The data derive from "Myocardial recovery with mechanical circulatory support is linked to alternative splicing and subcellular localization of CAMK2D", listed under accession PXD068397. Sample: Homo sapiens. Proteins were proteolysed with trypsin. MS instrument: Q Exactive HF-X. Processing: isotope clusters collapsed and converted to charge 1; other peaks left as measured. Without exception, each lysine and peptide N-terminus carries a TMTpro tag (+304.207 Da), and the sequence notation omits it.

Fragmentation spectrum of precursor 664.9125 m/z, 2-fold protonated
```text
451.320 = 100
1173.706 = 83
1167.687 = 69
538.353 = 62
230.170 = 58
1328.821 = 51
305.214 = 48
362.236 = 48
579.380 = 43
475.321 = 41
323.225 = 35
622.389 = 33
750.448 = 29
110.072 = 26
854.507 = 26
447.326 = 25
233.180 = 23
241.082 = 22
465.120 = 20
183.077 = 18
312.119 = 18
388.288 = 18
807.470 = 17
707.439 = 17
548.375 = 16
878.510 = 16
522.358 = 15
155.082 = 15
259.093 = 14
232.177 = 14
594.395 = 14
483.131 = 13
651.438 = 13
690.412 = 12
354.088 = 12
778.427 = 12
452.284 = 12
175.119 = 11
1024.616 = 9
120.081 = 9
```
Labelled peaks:
* 451.320 = y(1) +K
* 522.358 = y(2) +A
* 579.380 = y(3) +G
* 707.439 = y(4) +Q
* 854.507 = y(5) +F
* 362.236 = b(1) +G
* 475.321 = b(2) +I
* 622.389 = b(3) +F
* 750.448 = b(4) +Q
* 807.470 = b(5) +G
* 878.510 = b(6) +A
* 690.412 = y(4)-NH3
* 447.326 = a(2)
* 594.395 = a(3)
* 1328.821 = parent
* 120.081 = imm. F
* 305.214 = tag ion
Putative peptide: GIFQGAK, 99%
Chemical formula: C49[13C]14H103N11[15N]4O15; Calculated mass: 1327.8109 Da; Precursor mass error: -0.4 ppm; Matched intensity: 48%; Backbone bonds with an ion: 6 of 6; Measured neutral mass: 1327.810 Da; Residues whose order the peaks leave open: none